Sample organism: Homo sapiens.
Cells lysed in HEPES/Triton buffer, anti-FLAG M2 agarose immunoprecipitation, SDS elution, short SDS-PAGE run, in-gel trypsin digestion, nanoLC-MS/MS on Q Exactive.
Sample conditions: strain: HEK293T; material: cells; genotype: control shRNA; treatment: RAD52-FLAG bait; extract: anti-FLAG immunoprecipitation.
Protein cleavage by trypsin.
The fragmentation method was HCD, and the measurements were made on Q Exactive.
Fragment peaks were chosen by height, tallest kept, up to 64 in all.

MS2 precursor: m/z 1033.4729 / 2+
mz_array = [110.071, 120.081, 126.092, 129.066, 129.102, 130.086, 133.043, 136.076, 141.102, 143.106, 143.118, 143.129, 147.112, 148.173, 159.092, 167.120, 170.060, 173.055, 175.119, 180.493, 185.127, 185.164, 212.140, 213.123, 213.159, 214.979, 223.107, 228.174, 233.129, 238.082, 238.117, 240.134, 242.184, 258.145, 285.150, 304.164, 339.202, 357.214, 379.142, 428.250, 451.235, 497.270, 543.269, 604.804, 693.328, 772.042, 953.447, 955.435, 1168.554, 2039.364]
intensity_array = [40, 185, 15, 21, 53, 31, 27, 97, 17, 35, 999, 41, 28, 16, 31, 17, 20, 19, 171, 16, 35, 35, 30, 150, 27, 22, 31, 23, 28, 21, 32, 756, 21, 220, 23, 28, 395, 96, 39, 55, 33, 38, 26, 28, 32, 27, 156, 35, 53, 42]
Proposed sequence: [Carbamidomethyl]-LSVAC[Carbamidomethyl]FYGGTPYGGQFER
How sure: leaning
Interpreted peaks:
175.119: y1
304.164: y2
451.235: y3
693.328: y6
953.447: y8
258.145: b2
357.214: b3
428.250: b4
955.435: b8
240.134: b2-H2O
339.202: b3-H2O
143.118: a1
379.142: int(AC[Carbamidomethyl]F)
120.081: imm. F
133.043: imm. C(cam)
136.076: imm. Y